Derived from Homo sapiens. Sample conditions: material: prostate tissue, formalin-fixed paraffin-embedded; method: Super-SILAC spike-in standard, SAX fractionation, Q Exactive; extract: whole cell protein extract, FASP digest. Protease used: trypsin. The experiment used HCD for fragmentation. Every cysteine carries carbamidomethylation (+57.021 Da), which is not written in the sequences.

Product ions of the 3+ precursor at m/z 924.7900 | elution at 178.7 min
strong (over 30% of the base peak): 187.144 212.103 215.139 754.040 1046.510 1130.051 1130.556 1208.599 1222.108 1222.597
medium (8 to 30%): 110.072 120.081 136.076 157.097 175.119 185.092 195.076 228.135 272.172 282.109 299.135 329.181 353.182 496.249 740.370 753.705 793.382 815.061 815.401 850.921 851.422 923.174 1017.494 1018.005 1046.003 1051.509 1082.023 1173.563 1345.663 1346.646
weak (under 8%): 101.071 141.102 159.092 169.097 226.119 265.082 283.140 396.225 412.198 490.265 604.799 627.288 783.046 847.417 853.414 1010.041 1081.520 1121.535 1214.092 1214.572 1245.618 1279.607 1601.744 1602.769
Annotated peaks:
175.119	y1
496.249	y4
627.288	y5
740.370	y6
1208.599	y10
604.799	y10 2+
1345.663	y11
850.921	y14 2+
1017.494	y16 2+
1046.003	y17 2+
1081.520	y18 2+
1130.051	y19 2+
1173.563	y20 2+
815.061	y21 3+
215.139	b2
329.181	b3
1121.535	y19-NH3 2+
187.144	a2
141.102	int PA-CO
157.097	int PS-CO
169.097	int PA
185.092	int PS
212.103	int NP
226.119	int PAG
228.135	int LN
299.135	int NPS
353.182	int PSPA
412.198	int PAGW
101.071	Imm-Q
110.072	Imm-H
120.081	Imm-F
159.092	Imm-W
815.401	y21 3+ M+1
851.422	y14 2+ M+1
1018.005	y16 2+ M+1
1046.510	y17 2+ M+1
1082.023	y18 2+ M+1
1130.556	y19 2+ M+1
Possible peptides:
1) TLNPSPAGWFVQQHPELELMSSFR via the M+1 peak	65%
2) TLNPSPAGWFVQ(+0.98)QHPELELMSSFR	10%
3) TLNPSPAGWFVQQ(+0.98)HPELELMSSFR	10%
Protein match: Serine/threonine-protein kinase 11-interacting protein (STK11IP, Q8N1F8)
Taxon: Homo sapiens
Neutral mass: 2771.348 Da (M+1 peak)